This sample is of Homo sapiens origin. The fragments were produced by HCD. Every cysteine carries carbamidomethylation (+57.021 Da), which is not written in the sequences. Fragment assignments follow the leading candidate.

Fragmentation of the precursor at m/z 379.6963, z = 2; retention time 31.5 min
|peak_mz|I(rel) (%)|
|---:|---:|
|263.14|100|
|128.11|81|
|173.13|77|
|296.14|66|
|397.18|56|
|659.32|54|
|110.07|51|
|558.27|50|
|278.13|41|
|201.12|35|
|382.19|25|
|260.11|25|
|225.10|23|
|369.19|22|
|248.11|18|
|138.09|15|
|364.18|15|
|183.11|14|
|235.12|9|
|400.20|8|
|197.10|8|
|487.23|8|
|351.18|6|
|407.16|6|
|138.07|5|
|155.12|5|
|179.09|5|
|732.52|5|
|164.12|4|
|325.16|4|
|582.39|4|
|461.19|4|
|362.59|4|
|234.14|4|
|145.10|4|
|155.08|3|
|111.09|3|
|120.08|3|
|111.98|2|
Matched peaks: 263.14 [y2 +PF]; 400.20 [y3 +H]; 487.23 [y4 +S]; 558.27 [y5 +A]; 659.32 [y6 +T]; 201.12 [b2 +VT]; 382.19 [y3-H2O]; 183.11 [b2-H2O]; 173.13 [a2]; 197.10 [int SH-CO]; 225.10 [int SH]; 235.12 [int HP]; 278.13 [int ASH-H2O]; 296.14 [int ASH]; 397.18 [int TASH]; 110.07 [imm H]; 120.08 [imm F]
Proposed peptide: VTASHPF
Reliability: confident, 99%
Modifications: none | Molecular formula: C35H51N9O10 | From protein: Origin recognition complex subunit 4 (ORC4, O43929) | Protein positions: 290-296 | Protein's organism: Homo sapiens | Neutral mass: 757.378 Da | Order not fixed by the main ion series: P6-F7